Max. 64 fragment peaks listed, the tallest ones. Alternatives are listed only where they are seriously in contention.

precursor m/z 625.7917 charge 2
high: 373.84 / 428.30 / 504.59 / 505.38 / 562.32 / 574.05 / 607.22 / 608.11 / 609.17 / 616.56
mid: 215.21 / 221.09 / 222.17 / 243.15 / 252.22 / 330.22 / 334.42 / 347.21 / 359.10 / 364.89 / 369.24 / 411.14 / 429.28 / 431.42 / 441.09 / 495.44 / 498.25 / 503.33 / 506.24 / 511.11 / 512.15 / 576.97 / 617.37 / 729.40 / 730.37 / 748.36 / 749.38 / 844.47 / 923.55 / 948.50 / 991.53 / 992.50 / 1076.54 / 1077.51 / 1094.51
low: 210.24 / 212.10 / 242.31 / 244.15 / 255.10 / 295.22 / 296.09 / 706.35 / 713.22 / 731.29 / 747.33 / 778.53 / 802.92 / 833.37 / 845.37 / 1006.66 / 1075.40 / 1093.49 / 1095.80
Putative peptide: LEFDQDRD(cam)R (90%)
Mods: carbamidomethylation on D8
Elemental formula: C51H79N17O20
Monoisotopic mass: 1249.5687 Da
Precursor error: +0.1 ppm
Bonds covered: 6 of 8
Residues the ladder does not order: L1-E2, Q5-D6
Peak assignments:
a2	215.21
b2	243.15
y2-NH3	330.22
y2	347.21
y5-H2O++	364.89
y5++	373.84
y6++	431.42
y3	503.33
y7++	504.59
p-H2O++	616.56
y5-NH3	729.40
b6	748.36
b6 isotope	749.38
y6-NH3	844.47
y6-NH3 isotope	845.37
y7-NH3	991.53
y7-NH3 isotope	992.50
b8	1076.54
b8 isotope	1077.51

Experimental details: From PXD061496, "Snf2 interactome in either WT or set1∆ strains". The analysed material came from Saccharomyces cerevisiae. Experimental condition: material: Snf2-GFP affinity purification; extract: GFP nanobody pull-down, in-gel trypsin digest. Protein cleavage by trypsin. Analysis was carried out on Orbitrap Fusion. Fragment m/z values are accurate only to about 0.5.